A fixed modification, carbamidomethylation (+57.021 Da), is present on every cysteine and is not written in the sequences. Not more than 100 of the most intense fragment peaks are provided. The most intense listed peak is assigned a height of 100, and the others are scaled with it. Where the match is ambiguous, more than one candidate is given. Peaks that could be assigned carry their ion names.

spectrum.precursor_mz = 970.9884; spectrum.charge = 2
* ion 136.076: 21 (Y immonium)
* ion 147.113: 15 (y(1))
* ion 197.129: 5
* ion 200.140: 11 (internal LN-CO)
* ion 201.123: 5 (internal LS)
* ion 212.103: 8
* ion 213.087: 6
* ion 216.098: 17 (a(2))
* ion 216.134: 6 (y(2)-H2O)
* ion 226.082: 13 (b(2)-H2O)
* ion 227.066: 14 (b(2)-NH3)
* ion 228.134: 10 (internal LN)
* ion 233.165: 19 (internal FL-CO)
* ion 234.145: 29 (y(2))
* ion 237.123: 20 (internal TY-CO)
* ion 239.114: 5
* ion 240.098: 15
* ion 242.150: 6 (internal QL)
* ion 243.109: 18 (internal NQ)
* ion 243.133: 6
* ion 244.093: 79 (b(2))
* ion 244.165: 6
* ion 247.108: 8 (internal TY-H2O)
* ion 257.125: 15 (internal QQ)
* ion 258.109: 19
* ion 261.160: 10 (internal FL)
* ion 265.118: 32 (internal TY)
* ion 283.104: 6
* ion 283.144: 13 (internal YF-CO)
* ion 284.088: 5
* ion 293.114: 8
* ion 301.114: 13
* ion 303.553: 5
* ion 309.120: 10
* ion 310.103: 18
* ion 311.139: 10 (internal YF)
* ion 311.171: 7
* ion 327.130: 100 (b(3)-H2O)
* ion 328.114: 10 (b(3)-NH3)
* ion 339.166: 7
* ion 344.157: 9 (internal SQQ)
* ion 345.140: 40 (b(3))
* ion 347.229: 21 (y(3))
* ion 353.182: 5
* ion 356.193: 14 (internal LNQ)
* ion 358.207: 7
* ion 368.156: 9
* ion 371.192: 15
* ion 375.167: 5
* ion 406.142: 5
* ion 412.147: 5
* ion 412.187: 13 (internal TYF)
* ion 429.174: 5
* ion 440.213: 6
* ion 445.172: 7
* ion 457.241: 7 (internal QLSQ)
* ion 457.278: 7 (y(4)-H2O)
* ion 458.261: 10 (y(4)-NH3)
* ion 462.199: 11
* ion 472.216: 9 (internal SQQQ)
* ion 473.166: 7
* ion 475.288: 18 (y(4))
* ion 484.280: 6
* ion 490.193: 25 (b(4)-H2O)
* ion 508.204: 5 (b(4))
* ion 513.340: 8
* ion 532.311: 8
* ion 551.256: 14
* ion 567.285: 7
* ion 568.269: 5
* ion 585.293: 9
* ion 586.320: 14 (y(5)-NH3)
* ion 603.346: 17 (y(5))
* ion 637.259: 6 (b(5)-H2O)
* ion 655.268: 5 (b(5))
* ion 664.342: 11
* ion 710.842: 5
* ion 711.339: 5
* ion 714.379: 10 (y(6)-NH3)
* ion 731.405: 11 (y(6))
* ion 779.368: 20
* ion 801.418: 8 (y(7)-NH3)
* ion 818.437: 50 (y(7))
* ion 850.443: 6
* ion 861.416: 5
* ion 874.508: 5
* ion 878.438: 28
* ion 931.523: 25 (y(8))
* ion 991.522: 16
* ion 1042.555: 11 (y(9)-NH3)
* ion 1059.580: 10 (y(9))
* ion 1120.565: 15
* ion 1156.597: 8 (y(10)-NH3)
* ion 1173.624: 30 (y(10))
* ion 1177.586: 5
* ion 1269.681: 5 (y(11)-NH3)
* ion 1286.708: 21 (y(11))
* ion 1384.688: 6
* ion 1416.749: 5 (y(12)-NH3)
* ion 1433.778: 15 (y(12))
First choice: DQTYFLNQLSQQQLSK, probability 99%
Modifications: none; Formula: C85H133N23O29; Calculated mass: 1939.9640 Da; Error: -0.9 ppm; Explained intensity: 68%; Bond coverage: 14 of 15; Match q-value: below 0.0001; Source protein: tRNA-specific 2-thiouridylase MnmA (mnmA, Q931Q6); Observed mass: 1939.962 Da; Order not shown by the fragments: D1-Q2

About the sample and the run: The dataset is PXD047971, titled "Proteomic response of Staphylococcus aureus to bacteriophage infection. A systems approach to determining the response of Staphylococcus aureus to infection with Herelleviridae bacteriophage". Origin (species): Staphylococcus aureus. Sample details: strain: SA191REV (sequence type 239); material: cells; medium: LB. The proteins underwent trypsin digestion. Measurements were performed with Q Exactive HF as the instrument.